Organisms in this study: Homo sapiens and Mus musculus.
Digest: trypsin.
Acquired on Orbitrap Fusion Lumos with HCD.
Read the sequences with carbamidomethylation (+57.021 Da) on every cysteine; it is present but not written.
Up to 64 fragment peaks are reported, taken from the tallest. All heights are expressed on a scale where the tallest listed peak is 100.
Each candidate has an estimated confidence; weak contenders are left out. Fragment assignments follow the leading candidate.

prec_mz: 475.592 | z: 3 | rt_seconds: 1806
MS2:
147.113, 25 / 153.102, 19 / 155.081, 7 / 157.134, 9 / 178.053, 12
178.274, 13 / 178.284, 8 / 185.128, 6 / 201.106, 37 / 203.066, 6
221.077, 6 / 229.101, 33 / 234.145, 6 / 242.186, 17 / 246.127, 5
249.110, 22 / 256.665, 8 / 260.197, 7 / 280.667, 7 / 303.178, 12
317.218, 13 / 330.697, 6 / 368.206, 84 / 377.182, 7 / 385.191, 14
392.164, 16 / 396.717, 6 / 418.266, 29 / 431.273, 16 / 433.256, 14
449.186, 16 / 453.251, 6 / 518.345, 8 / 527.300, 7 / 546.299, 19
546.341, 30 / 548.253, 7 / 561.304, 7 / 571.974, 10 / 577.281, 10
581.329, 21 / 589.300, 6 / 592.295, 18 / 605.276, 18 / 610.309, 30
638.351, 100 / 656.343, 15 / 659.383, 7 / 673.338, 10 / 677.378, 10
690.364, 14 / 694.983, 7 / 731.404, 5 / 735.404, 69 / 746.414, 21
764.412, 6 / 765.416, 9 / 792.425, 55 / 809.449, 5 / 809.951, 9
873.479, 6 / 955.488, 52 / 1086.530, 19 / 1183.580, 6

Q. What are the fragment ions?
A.
mz,ion
147.113,y1
260.197,y2
317.218,y3
418.266,y4
581.329,y5
638.351,y6
735.404,y7
368.206,y7 2+
792.425,y8
396.717,y8 2+
955.488,y9
1086.530,y10
1183.580,y11
592.295,y11 2+
656.343,y12 2+
242.186,b2
690.364,b6
453.251,b4-NH3
673.338,b6-NH3
155.081,internal-GP
201.106,internal-PM-CO
229.101,internal-PM
392.164,internal-PMY
449.186,internal-PMYG
589.300,internal-PGYTGL

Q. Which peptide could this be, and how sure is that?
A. LKPMYGPGYTGLK [0.99]

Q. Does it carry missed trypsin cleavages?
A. None.

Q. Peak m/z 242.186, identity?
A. That's b2 at m/z 242.186, in other words the first 2 residues (LK), charge 1+.